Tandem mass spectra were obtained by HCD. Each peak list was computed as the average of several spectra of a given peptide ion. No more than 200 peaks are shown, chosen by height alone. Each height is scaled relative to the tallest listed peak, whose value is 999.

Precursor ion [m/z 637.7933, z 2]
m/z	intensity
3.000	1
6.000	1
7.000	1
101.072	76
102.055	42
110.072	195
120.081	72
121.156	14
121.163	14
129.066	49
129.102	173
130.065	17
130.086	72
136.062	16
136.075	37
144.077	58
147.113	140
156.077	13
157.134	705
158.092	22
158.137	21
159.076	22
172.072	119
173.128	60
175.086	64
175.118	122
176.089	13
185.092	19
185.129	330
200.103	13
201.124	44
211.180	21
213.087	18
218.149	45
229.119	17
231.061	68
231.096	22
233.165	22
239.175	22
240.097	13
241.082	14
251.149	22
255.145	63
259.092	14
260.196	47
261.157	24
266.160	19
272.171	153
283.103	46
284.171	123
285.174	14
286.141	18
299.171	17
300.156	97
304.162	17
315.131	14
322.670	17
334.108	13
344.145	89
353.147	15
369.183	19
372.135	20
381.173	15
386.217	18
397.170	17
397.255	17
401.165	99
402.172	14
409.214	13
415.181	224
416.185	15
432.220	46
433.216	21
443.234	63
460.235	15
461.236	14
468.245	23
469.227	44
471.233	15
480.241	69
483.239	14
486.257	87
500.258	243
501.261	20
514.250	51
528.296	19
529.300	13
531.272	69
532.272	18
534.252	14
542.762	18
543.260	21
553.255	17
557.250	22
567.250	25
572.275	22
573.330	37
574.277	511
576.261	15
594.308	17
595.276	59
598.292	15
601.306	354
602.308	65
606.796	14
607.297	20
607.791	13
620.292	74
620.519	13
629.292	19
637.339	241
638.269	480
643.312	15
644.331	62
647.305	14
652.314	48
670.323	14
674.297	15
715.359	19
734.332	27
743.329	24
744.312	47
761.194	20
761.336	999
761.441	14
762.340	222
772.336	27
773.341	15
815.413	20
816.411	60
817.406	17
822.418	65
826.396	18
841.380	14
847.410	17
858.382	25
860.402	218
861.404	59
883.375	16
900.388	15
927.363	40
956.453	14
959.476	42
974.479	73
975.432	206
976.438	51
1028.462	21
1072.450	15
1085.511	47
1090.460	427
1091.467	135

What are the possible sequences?
ALDDVC[Carbamidomethyl]TGGNPR
ID confidence: secure, 99%

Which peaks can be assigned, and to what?
y1 (175.118); y2 (272.171); y3 (386.217); y4 (443.234); y5 (500.258); y6 (601.306); y7 (761.336); y7^2 (381.173); y8 (860.402); y9 (975.432); y10 (1090.460); b2 (185.129); b3 (300.156); b4 (415.181); b5 (514.250); y1-NH3 (158.092); y2-NH3 (255.145); y7-H2O (743.329); y7-NH3 (744.312); y10-H2O (1072.450); b4-H2O (397.170); a2 (157.134); a5 (486.257); int. GN-CO (144.077); int. TG (159.076); int. GN (172.072); int. LD-CO (201.124); int. LD (229.119); int. DD (231.061); int. LDD (344.145); a2+i (158.137); b4+i (416.185); y5+i (501.261); y6+i (602.308); y7+i (762.340); y8+i (861.404); y9+i (976.438); y10+i (1091.467)